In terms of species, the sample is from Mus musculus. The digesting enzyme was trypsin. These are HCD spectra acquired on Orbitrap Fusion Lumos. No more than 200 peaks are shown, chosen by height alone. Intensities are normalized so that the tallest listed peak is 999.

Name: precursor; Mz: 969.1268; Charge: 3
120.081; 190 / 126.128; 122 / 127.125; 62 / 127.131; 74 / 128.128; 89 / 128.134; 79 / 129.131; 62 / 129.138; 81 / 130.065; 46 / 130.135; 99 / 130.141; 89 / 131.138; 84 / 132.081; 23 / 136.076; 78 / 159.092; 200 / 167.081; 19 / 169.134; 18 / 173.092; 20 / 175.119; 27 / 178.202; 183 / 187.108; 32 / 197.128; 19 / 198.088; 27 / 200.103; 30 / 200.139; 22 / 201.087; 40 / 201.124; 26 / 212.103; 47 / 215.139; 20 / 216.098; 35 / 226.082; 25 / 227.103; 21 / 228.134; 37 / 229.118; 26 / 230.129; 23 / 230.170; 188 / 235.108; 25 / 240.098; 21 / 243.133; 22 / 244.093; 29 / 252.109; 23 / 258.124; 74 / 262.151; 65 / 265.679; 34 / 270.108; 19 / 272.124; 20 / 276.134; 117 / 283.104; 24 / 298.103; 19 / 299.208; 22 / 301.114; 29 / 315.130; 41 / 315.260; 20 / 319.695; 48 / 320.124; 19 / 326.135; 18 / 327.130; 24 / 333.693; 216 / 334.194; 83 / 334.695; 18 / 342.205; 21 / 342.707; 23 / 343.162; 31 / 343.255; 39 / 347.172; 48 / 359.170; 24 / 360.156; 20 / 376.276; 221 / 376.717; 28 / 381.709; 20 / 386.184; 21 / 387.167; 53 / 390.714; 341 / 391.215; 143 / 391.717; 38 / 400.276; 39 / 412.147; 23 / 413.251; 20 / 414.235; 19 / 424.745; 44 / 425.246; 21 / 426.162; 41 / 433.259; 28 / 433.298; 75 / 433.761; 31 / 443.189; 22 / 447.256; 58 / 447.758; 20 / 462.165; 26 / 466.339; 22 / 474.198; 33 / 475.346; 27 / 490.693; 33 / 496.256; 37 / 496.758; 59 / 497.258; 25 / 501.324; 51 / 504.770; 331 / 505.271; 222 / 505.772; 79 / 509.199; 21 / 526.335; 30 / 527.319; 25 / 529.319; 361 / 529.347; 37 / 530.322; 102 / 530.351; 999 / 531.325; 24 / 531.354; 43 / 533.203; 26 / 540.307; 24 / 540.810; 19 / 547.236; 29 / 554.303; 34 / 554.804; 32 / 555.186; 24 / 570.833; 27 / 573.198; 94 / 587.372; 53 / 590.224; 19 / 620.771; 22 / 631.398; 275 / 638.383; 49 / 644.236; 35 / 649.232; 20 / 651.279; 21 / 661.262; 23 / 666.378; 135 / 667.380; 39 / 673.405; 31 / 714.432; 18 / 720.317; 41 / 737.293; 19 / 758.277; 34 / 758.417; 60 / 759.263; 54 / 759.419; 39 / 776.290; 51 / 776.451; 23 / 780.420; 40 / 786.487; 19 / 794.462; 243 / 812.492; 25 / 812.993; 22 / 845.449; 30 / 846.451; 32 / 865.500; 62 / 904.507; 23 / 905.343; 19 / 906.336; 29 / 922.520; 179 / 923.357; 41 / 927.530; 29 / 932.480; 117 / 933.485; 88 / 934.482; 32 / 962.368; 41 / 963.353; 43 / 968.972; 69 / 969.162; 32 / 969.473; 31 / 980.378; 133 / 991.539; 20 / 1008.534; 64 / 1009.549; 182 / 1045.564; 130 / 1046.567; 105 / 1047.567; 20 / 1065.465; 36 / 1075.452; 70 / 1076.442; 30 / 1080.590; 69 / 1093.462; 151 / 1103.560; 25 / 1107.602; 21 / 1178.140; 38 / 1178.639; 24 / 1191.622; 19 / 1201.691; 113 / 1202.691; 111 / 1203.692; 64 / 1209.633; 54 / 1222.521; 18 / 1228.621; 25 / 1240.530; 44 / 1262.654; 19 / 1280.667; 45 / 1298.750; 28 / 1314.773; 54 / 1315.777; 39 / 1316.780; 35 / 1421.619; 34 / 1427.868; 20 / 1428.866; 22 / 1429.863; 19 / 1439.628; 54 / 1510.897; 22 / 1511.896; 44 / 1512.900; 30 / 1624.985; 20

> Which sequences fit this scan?
1. QDAQM(ox)ADFGIFQAWAEASGAYTPGK(tmt) 99%

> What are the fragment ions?
376.276,y1
433.298,y2
530.351,y3
265.679,y3^2
631.398,y4
794.462,y5
865.500,y6
922.520,y7
1009.549,y8
1080.590,y9
1209.633,y10
1280.667,y11
244.093,b2
315.130,b3
443.189,b4
590.224,b5
661.262,b6
776.290,b7
923.357,b8
980.378,b9
1093.462,b10
1240.530,b11
1439.628,b13
776.451,y5-H2O
904.507,y7-H2O
991.539,y8-H2O
1191.622,y10-H2O
1262.654,y11-H2O
226.082,b2-H2O
298.103,b3-NH3
426.162,b4-NH3
573.198,b5-NH3
644.236,b6-NH3
758.277,b7-H2O
759.263,b7-NH3
905.343,b8-H2O
906.336,b8-NH3
962.368,b9-H2O
963.353,b9-NH3
1075.452,b10-H2O
1076.442,b10-NH3
1222.521,b11-H2O
1421.619,b13-H2O
216.098,a2
1065.465,a10
173.092,int. AE-CO
200.103,int. AQ
201.087,int. AE
230.129,int. AW-CO
235.108,int. AY
258.124,int. AW
272.124,int. AEA
276.134,int. FQ
320.124,int. DFG
347.172,int. FQA
386.184,int. QAW
387.167,int. WAE
462.165,int. DAQM(ox)
120.081,imm F
136.076,imm Y
159.092,imm W
230.170,intact tag
126.128,reporter
127.125,reporter
127.131,reporter
128.128,reporter
128.134,reporter
129.131,reporter
129.138,reporter
130.135,reporter
130.141,reporter
131.138,reporter
531.354,y3 13C

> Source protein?
Interferon regulatory factor 3 (Irf3, P70671), residues 44 to 68.